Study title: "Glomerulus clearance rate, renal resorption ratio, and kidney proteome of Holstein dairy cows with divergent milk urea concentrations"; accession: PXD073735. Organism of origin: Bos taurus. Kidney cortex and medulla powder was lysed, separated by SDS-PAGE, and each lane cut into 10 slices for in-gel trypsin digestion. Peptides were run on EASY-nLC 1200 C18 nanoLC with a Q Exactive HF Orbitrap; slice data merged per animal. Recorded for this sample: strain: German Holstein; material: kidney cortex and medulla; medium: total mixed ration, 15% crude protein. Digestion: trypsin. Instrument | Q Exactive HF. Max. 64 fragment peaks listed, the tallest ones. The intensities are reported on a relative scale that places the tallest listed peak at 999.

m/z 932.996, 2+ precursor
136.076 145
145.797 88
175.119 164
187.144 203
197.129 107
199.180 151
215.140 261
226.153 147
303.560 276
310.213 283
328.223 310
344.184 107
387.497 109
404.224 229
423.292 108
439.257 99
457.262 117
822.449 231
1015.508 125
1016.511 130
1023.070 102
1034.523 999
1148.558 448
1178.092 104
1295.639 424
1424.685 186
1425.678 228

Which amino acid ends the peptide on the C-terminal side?
It is arginine (R).

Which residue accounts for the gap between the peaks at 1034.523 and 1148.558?
Gap: 114.035 | Match: asparagine (N) | Residue mass: 114.043

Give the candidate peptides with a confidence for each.
LLTIEFNPDYAAITQR 0.98

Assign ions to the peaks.
1034.523 y9 | 1148.558 y10 | 1295.639 y11 | 328.223 b3 | 310.213 b3-H2O | 215.140 LT internal | 822.449 y7 | 404.224 y3 | 1425.678 y12 isotope | 187.144 LT-CO internal | 1424.685 y12 | 175.119 y1 | 199.180 a2 | 136.076 immonium Y | 1016.511 y9-H2O | 423.292 b4-H2O | 197.129 LT-H2O internal | 344.184 TIE internal

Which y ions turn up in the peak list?
y1, y3, y7, y9, y10, y11 and y12.

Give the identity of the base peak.
m/z 1034.523, ion y9, the last 9 residues (PDYAAITQR), charge 1+.

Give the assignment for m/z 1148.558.
m/z 1148.558: y10, the last 10 residues (NPDYAAITQR), charge 1+.

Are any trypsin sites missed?
No missed sites.